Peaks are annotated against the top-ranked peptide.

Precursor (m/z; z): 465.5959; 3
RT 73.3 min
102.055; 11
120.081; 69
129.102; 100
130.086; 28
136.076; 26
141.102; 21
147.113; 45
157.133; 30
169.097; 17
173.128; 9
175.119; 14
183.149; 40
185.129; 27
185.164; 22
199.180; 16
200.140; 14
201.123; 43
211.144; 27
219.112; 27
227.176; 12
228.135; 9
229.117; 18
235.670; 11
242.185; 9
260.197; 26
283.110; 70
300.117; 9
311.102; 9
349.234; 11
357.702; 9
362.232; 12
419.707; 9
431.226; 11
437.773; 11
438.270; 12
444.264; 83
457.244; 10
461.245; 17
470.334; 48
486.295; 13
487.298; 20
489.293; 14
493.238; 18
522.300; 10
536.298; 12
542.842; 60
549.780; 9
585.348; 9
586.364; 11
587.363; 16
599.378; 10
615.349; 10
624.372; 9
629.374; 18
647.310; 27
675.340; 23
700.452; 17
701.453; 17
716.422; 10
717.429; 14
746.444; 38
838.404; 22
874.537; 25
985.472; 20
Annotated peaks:
| m/z | ion |
|---|---|
| 147.113 | y(1) |
| 260.197 | y(2) |
| 470.334 | y(4) |
| 235.670 | y(4)^2+ |
| 599.378 | y(5) |
| 746.444 | y(6) |
| 874.537 | y(7) |
| 437.773 | y(7)^2+ |
| 542.842 | y(9)^2+ |
| 362.232 | y(9)^3+ |
| 624.372 | y(10)^2+ |
| 311.102 | b(2) |
| 129.102 | y(1)-18 |
| 130.086 | y(1)-17 |
| 242.185 | y(2)-18 |
| 457.244 | b(4)-64 |
| 283.110 | a(2) |
| 444.264 | precursor-64^3+ |
| 615.349 | internal PLKFE |
| 102.055 | imm(E) |
| 120.081 | imm(F) |
| 136.076 | imm(Y) |
Call: M[+15.9949]YPLKFEPILK
Match probability: 0.99
Modified residues: oxidation on M1
Elemental formula: C68H107N13O16S
Monoisotopic mass: 1393.7679 Da
Mass error: -1.5 ppm
Share of listed intensity explained: 50%
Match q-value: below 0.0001

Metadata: The digesting enzyme was trypsin. Peptides were fragmented with HCD and the spectra were recorded on Orbitrap Exploris 480.